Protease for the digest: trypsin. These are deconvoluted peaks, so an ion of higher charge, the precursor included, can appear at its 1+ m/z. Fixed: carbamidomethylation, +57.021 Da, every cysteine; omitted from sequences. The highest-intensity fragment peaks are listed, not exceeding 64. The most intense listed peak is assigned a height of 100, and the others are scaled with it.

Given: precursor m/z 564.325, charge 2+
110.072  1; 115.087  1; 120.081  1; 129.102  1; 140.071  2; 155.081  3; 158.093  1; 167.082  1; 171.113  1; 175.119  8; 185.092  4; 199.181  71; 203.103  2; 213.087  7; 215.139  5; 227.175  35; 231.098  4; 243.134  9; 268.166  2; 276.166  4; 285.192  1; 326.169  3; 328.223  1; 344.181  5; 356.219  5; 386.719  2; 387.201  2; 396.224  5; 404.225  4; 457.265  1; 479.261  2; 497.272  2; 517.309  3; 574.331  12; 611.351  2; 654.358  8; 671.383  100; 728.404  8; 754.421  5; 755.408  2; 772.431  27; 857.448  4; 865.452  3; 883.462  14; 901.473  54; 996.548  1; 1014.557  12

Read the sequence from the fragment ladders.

Neutral precursor mass: 1126.635 Da, from m/z 564.325 at charge 2+.

Stepping through the y ions from the C-terminus, beginning from water plus a proton (19.018):
y1 175.119: +156.101 = R
y2 276.166: +101.047 = T
y3 404.225: +128.059 = Q
y4 517.309: +113.084 = L/I
y5 574.331: +57.022 = G
y6 671.383: +97.052 = P
y7 772.431: +101.048 = T
y8 901.473: +129.042 = E
y9 1014.557: +113.084 = L/I
What is left from the last y ion to MH+: 113.09 = L/I

b series | from N-terminus | start H+ (1.007):
b2 227.175: +226.168 = perhaps L/I + L/I
b3 356.219: +129.044 = E
b4 457.265: +101.046 = T

Result: ILETPGLQTR, 1126.635 Da (calculated). The ladders do not distinguish L from I.

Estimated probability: 0.99
Ion assignments:
* 155.081 = internal PG
* 158.093 = y1-NH3
* 171.113 = internal GL
* 175.119 = y1
* 199.181 = a2
* 203.103 = internal ET-CO
* 213.087 = internal ET-H2O
* 215.139 = internal LE-CO
* 227.175 = b2
* 231.098 = internal ET
* 243.134 = internal LE
* 268.166 = internal PGL
* 276.166 = y2
* 326.169 = internal LET-H2O
* 328.223 = a3
* 344.181 = internal LET
* 356.219 = b3
* 386.719 = y7++
* 387.201 = y3-NH3
* 396.224 = internal PGLQ
* 404.225 = y3
* 457.265 = b4
* 497.272 = internal PGLQT
* 517.309 = y4
* 574.331 = y5
* 654.358 = y6-NH3
* 671.383 = y6
* 754.421 = y7-H2O
* 755.408 = y7-NH3
* 772.431 = y7
* 883.462 = y8-H2O
* 901.473 = y8
* 996.548 = y9-H2O
* 1014.557 = y9